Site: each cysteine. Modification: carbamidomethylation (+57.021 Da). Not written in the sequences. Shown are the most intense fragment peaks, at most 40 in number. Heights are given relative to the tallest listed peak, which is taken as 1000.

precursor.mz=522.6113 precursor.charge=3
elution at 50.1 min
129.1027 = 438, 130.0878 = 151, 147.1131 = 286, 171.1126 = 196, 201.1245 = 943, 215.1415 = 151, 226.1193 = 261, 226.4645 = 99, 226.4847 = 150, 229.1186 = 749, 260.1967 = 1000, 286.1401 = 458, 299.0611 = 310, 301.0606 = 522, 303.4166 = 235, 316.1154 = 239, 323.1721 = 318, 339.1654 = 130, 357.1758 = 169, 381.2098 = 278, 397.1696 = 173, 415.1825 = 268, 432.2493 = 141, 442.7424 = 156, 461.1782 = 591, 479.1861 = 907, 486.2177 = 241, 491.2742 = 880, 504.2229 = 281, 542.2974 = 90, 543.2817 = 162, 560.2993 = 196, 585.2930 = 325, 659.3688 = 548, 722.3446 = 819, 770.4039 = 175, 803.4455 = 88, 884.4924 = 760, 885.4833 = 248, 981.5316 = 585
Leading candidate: VEADVAPPQVQGDLK, 0.99
Molecular formula: C68H112N18O24 | Theoretical neutral mass: 1564.8097 Da | Mass error: +1.5 ppm | Explained intensity: 66% | Bonds covered: 9 of 14 | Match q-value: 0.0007 | Organism: Mus musculus | Measured neutral mass: 1564.812 Da
Annotation:
| m/z | ion |
|---|---|
| 129.1027 | y1-H2O |
| 130.0878 | y1-NH3 |
| 147.1131 | y1 |
| 171.1126 | int VA |
| 201.1245 | a2 |
| 226.1193 | int PQ |
| 229.1186 | b2 |
| 260.1967 | y2 |
| 286.1401 | int ADV |
| 316.1154 | int EAD |
| 323.1721 | int PPQ |
| 357.1758 | int ADVA |
| 397.1696 | b4-H2O |
| 415.1825 | b4 |
| 432.2493 | y4 |
| 442.7424 | y8^2+ |
| 491.2742 | y9^2+ |
| 542.2974 | y5-H2O |
| 543.2817 | y5-NH3 |
| 560.2993 | y5 |
| 585.2930 | b6 |
| 659.3688 | y6 |
| 770.4039 | y7-NH3 |
| 884.4924 | y8 |
| 981.5316 | y9 |

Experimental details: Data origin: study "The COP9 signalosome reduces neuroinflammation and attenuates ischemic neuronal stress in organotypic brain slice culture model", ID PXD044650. Sample from Mus musculus. Sample details: strain: BV2; material: BV2 microglial cells lysate; time: 6 h. The protease used was trypsin. Spectra from Q Exactive HF.